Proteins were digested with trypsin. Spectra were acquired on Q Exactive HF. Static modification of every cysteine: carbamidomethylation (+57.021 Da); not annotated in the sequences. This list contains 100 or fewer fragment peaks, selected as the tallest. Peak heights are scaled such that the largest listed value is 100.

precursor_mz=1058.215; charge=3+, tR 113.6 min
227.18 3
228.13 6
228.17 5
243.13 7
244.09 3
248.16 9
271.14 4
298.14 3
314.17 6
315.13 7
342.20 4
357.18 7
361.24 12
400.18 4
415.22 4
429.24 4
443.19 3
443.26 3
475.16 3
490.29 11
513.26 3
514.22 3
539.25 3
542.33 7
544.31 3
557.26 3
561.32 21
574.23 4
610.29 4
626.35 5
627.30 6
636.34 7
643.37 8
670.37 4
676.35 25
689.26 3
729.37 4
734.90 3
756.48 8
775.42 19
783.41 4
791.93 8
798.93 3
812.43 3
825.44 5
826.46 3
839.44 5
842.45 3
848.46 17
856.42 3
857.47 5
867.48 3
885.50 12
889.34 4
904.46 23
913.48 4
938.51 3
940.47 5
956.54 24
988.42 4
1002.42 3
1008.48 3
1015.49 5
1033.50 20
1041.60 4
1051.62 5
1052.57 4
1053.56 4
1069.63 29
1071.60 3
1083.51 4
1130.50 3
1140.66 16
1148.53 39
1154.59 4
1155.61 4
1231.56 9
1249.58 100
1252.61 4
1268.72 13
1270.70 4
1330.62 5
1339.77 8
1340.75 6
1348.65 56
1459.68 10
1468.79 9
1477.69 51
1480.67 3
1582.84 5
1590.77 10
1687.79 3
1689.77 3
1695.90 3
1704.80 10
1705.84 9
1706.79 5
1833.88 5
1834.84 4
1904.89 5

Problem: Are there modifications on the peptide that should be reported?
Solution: No modification to report.

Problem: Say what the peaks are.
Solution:
- y2, 248.16
- y3, 361.24
- y4, 490.29
- y5, 561.32
- y6, 676.35
- y7, 775.42
- y8, 904.46
- y9, 1033.50
- y10, 1148.53
- y11, 1249.58
- y12, 1348.65
- y13, 1477.69
- y14, 1590.77
- y15, 1704.80
- y16, 1833.88
- y17, 1904.89
- b2, 228.17
- b5, 542.33
- b6, 643.37
- b8, 885.50
- b8^2+, 443.26
- b9, 956.54
- b10, 1069.63
- b11, 1140.66
- b12, 1268.72
- b13, 1339.77
- b13^2+, 670.37
- b14, 1468.79
- b14^2+, 734.90
- b15, 1582.84
- b15^2+, 791.93
- b16, 1695.90
- b16^2+, 848.46
- y9-18, 1015.49
- y11-18, 1231.56
- y12-18, 1330.62
- y13-18, 1459.68
- y15-17, 1687.79
- y18-17^2+, 1008.48
- b6-17, 626.35
- b8-18, 867.48
- b10-18, 1051.62
- b15-17^2+, 783.41
- int NL, 228.13
- int LE, 243.13
- int EN, 244.09
- int AQA, 271.14
- int AEN, 315.13
- int LEV, 342.20
- int ENL, 357.18
- int AQAE, 400.18
- int TLEA, 415.22
- int QAEN, 443.19
- int TDEE, 475.16

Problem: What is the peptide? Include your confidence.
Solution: VKSNLTLEAIAQAENLEVTDEEVDAELTK
Match confidence: 90%

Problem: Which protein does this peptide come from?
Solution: Trigger factor (tig, A0ABM5LZT8), residues 357 to 385.

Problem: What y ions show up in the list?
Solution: y2, y3, y4, y5, y6, y7, y8, y9, y10, y11, y12, y13, y14, y15, y16 and y17.